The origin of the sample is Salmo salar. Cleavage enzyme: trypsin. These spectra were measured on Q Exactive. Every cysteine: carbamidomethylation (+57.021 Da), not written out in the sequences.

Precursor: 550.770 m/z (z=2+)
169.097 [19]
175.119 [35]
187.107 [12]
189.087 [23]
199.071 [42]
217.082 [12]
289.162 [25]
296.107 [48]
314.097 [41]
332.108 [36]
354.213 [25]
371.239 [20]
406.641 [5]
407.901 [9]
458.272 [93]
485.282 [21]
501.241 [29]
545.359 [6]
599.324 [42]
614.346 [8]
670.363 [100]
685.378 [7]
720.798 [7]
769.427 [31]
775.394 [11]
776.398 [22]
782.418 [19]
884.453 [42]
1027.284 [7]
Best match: DTDVANNPVR
Match confidence: 0.99
Formula: C44H73N15O18
Calculated monoisotopic mass: 1099.5258 Da
Share of listed intensity explained: 59%
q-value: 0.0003
Measured neutral mass: 1099.525 Da
Order not shown by the fragments: D1-T2, P8-V9
Interpreted peaks: y(1) = 175.119, y(3) = 371.239, y(4) = 485.282, y(5) = 599.324, y(6) = 670.363, y(7) = 769.427, y(8) = 884.453, b(2) = 217.082, b(3) = 332.108, y(3)-17 = 354.213, b(2)-18 = 199.071, b(3)-18 = 314.097, a(2) = 189.087